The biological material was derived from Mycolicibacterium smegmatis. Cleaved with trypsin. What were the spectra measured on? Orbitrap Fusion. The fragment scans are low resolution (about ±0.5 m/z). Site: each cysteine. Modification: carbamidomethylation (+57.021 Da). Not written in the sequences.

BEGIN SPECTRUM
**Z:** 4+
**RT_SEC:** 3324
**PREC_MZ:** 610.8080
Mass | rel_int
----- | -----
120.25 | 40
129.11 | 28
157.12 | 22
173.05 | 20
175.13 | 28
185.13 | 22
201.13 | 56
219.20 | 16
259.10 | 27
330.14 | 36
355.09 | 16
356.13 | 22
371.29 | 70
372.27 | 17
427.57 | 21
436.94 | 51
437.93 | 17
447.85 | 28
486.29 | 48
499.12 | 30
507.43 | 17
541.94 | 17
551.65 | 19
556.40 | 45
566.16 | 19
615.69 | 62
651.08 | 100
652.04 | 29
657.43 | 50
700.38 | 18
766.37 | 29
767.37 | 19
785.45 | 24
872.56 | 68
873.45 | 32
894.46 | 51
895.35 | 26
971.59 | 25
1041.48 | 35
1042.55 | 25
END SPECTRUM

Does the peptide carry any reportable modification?
No modification to report.

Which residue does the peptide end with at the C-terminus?
It is arginine (R).

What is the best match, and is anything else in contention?
* LADEHAEQFVAEEVSQTGKPVR: 0.99

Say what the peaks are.
175.13,y1
371.29,y3
556.40,y5
657.43,y6
785.45,y7
872.56,y8
436.94,y8++
971.59,y9
486.29,y9++
615.69,y11++
651.08,y12++
700.38,y13++
185.13,b2
566.16,b5
766.37,b7
894.46,b8
447.85,b8++
1041.48,b9
157.12,a2 or y1-H2O
120.25,immonium F
372.27,y3 13C
873.45,y8 13C
895.35,b8 13C
1042.55,b9 13C

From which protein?
Betaine-aldehyde dehydrogenase (MSMEI_1625, I7FYK1), residues 78 to 99 (other genes whose proteins hold it: 1).